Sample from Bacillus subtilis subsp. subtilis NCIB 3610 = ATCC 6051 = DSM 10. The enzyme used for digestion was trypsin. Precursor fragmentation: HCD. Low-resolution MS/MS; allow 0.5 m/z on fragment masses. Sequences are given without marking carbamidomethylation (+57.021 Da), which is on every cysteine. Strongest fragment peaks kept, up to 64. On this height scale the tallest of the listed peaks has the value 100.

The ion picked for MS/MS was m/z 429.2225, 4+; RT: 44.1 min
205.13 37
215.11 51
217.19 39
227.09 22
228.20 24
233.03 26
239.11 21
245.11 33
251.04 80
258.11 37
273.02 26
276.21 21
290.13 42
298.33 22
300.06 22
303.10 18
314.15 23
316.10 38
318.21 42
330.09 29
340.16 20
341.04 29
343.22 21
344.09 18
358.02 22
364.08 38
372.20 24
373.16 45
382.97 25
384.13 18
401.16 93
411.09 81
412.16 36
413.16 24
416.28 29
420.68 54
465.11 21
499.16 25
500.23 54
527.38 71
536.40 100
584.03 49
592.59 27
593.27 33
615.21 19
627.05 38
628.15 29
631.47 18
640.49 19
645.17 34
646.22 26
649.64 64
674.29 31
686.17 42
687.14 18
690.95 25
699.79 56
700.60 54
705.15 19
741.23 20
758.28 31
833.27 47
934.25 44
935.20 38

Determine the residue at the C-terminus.
Lysine, i.e. K.

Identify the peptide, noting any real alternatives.
ALMTLLHTFADSHEK
ID confidence: 99%

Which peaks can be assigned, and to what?
y2: 276.21
b3: 316.10
y9^3: 358.02
y4: 500.23
y9^2: 536.40
y10^2: 593.27
y5: 615.21
y11^2: 649.64
y6: 686.17
y6 iso1: 687.14
y12^2: 699.79
y7: 833.27
y8: 934.25